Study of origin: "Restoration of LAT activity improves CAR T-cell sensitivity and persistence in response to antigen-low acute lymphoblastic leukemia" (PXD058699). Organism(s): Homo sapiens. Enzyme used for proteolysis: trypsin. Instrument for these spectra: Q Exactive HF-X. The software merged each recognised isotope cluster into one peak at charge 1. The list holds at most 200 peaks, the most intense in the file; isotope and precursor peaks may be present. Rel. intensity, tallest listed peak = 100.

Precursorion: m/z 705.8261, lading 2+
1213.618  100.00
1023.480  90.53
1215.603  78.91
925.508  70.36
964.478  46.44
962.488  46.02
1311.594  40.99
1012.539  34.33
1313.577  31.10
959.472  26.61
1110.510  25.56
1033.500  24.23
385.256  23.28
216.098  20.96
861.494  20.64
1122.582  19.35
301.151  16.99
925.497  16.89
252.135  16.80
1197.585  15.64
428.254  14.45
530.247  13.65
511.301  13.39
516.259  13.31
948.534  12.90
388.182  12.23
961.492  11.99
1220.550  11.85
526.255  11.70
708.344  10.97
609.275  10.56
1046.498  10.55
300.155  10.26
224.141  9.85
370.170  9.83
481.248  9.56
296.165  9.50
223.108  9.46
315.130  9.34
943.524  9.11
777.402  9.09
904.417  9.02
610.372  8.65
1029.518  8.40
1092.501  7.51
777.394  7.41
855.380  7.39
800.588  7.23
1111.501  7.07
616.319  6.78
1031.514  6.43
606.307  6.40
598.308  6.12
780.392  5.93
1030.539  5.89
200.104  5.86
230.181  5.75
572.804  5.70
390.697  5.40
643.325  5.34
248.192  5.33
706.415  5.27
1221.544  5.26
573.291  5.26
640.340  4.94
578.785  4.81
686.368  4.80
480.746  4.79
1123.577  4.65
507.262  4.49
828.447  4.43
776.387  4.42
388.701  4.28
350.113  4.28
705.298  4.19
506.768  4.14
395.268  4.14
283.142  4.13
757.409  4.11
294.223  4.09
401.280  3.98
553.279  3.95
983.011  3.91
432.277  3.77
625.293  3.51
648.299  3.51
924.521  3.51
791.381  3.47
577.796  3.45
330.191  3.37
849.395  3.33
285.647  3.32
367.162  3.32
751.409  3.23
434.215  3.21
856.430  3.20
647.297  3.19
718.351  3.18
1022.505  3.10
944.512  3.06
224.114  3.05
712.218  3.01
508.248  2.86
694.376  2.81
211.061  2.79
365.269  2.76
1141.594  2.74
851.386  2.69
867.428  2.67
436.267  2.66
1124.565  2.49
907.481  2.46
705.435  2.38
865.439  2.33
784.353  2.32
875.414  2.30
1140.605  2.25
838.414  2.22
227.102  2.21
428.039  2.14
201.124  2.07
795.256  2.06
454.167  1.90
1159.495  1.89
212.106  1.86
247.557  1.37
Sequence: TAQSPAM[Oxidation]VGS[Phospho]PIR
Probability: 0.99
Mods: oxidation on M7 and phosphorylation on S10; Monoisotopic mass: 1409.6374 Da; Intensity explained: 24%; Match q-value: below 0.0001; Protein match: Transcription initiation factor TFIID subunit 3 (TAF3, Q5VWG9); Protein's organism: Homo sapiens; Neutral mass: 1409.638 Da; Order not shown by the fragments: T1-Q3, P5-A6, G9-S10, P11-R13
Ion assignments:
b3-H2O: 283.142
b3: 301.151
b4-H2O: 370.170
y3: 385.256
b4: 388.182
y10-H3PO4^2: 506.768
y5-H3PO4: 511.301
y5: 609.275
y6-H3PO4: 610.372
y6: 708.344
y7-H3PO4: 757.409
y7-CH4SO: 791.381
y8-H3PO4: 828.447
y7: 855.380
y9-H3PO4: 925.497
y9-CH4SO: 959.472
y9: 1023.480
y10-CH4SO: 1046.498
y10-H2O: 1092.501
y10: 1110.510
y11-H2O: 1220.550
y11-H2O iso1: 1221.544